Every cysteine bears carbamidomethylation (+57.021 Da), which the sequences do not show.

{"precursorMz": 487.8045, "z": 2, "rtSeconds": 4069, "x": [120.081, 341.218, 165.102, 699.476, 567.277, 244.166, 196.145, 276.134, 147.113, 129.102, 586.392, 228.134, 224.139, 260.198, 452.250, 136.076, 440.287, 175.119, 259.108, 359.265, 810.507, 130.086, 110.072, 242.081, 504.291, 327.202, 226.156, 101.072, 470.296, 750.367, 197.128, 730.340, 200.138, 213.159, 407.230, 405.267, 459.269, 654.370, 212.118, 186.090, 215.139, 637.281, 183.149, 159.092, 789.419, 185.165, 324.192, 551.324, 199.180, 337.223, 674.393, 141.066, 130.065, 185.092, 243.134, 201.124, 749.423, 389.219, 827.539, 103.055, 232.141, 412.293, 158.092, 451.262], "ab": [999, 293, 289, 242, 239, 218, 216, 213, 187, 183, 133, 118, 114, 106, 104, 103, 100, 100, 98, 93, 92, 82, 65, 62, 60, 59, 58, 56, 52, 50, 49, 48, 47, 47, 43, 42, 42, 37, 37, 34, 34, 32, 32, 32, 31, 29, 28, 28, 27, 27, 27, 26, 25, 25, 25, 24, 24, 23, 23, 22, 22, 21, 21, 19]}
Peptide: FQIVQVLK
Reliability: 99%
Other candidates: none in contention
PTMs: none; Mass error: -1.6 ppm; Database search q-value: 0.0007; Protein: Lon protease homolog 2, peroxisomal (LONP2, Q86WA8); Protein positions: 108-115; Species: Homo sapiens; Measured neutral mass: 973.594 Da; Order not fixed by the main ion series: none
Annotation:
147.113  y1
260.198  y2
359.265  y3
244.166  y4++
586.392  y5
699.476  y6
827.539  y7
276.134  b2
389.219  b3
129.102  y1-H2O
130.086  y1-NH3
470.296  y4-NH3
810.507  y7-NH3
259.108  b2-NH3
185.165  int IV-CO
200.138  int VQ-CO
213.159  int IV
228.134  int VQ
327.202  int VQV
341.218  int QIV
440.287  int IVQV
101.072  Imm-Q
120.081  Imm-F

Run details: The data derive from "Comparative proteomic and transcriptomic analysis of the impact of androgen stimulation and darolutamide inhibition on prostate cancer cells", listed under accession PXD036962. Taxonomy: Homo sapiens. Proteins were proteolysed with trypsin. Fragmentation was carried out by HCD, with Q Exactive Plus as the instrument.